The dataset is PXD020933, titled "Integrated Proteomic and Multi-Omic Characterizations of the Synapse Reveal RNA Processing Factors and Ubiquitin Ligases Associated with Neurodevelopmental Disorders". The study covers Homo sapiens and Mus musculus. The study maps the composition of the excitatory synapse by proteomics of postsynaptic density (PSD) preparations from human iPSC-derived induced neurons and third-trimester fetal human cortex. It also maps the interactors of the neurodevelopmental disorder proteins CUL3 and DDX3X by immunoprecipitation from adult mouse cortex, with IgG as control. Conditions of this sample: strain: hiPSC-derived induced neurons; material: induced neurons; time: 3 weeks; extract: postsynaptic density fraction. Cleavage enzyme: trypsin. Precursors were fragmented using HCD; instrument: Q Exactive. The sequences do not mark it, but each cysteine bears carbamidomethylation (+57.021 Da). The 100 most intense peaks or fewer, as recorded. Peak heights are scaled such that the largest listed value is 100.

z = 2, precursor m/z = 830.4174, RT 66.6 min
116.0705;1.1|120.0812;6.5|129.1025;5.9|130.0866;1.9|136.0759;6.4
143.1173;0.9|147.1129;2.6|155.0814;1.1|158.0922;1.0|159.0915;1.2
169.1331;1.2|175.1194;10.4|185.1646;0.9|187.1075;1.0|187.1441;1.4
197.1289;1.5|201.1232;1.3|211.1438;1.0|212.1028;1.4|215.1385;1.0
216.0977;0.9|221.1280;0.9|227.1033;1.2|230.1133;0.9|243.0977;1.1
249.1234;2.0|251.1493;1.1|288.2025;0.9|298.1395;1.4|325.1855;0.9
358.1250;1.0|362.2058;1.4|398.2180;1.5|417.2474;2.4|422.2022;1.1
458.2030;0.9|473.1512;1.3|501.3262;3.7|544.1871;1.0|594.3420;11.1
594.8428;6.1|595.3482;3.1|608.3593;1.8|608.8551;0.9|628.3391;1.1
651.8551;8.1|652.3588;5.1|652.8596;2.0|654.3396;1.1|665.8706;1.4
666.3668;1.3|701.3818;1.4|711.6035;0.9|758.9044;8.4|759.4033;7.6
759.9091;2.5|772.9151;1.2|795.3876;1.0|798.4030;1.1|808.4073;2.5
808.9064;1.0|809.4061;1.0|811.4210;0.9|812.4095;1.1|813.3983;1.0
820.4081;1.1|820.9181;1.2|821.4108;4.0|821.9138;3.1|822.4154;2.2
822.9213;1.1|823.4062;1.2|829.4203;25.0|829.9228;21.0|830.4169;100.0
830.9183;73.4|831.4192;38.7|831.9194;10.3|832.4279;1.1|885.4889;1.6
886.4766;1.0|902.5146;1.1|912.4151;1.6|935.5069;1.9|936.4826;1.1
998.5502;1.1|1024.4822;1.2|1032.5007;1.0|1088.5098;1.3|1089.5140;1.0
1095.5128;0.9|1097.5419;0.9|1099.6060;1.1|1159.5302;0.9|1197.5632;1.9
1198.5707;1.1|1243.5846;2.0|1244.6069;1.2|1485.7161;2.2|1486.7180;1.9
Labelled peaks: prec 2+ at 830.4169; prec 2+ isotope at 830.9183; prec 2+ 2nd isotope at 831.4192; y10 2+ at 594.3420; y1 at 175.1194; prec 2+ 3rd isotope at 831.9194; y13 2+ at 758.9044; y11 2+ at 651.8551; y13 2+ isotope at 759.4033; y10 2+ isotope at 594.8428; y11 2+ isotope at 652.3588; prec-H2O 2+ at 821.4108; y10 2+ 2nd isotope at 595.3482; prec-H2O 2+ isotope at 821.9138; y13 2+ 2nd isotope at 759.9091; y3 at 417.2474; prec-H2O 2+ 2nd isotope at 822.4154; b13 at 1485.7161; y11 2+ 2nd isotope at 652.8596; b11 at 1243.5846; b13 isotope at 1486.7180; y7-NH3 at 885.4889; b4 at 473.1512; b2 at 243.0977; y9-NH3 at 1099.6060; prec-H2O 2+ 3rd isotope at 822.9213; y7 at 902.5146; b3 at 358.1250; b5 at 544.1871; y1-NH3 at 158.0922
Candidate peptides:
* (fo)-DVDDATLSRLELER, 70%
* something else, 30%